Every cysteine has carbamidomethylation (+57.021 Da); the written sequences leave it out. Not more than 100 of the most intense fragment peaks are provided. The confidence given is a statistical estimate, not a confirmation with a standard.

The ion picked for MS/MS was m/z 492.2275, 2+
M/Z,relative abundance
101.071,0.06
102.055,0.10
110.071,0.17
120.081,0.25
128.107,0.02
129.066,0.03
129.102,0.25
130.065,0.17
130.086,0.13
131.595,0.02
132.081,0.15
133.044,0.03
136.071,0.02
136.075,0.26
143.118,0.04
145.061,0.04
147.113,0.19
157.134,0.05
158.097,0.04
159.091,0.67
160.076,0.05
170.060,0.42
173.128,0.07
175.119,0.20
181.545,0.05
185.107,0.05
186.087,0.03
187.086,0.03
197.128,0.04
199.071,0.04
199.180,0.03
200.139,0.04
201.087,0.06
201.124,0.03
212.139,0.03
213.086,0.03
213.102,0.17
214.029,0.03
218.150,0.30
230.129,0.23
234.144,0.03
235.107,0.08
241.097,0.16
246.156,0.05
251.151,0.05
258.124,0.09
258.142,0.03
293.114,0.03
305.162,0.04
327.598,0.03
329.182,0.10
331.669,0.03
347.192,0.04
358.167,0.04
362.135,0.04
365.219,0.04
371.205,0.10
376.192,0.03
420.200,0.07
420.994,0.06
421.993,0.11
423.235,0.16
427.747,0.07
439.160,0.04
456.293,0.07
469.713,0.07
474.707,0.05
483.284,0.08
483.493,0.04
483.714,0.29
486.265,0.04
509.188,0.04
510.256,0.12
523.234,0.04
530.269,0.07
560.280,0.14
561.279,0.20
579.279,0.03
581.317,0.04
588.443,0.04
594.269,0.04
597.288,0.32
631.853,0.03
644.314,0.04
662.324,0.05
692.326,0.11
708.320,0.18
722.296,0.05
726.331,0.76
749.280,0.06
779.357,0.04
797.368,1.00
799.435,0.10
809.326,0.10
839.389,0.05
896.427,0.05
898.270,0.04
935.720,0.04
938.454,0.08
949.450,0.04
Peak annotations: 102.055 -> Imm-E, 129.102 -> y1-H2O+, 130.086 -> y1-NH3+, 136.075 -> Imm-Y, 147.113 -> y1+, 159.091 -> Imm-W, 200.139 -> y2-H2O+, 201.087 -> int(AE), 201.124 -> y2-NH3+, 218.150 -> y2+, 230.129 -> a2+, 258.124 -> b2+, 293.114 -> int(YE), 329.182 -> y3-H2O+, 347.192 -> y3+, 483.714 -> parent-NH3++, 509.188 -> int(ESYE), 510.256 -> y4+, 579.279 -> y5-H2O+, 597.288 -> y5+, 708.320 -> y6-H2O+, 726.331 -> y6+, 779.357 -> y7-H2O+, 797.368 -> y7+
Proposed sequence: WAESYEAK
Probability: 0.99
Close rivals: none close
Modifications: none
Theoretical neutral mass: 982.4396 Da
Error: +0.8 ppm
Bond coverage: 7 of 7
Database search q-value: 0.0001
Taxon: Homo sapiens
Precursor neutral mass: 982.440 Da

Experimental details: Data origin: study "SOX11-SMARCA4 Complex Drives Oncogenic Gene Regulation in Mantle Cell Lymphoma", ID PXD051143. The sample originates from Homo sapiens. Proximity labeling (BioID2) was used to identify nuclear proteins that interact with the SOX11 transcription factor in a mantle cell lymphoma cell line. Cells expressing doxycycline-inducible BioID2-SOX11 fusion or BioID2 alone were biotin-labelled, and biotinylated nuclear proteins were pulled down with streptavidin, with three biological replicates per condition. Conditions of this sample: strain: JVM2; material: nuclear protein extract; genotype: BioID2 only (control); treatment: doxycycline 0.1 ug/mL and biotin 50 uM; time: 24 h; extract: streptavidin pull-down of biotinylated proteins. The proteins had been digested by trypsin. MS instrument: Orbitrap Fusion Lumos | fragmentation: HCD.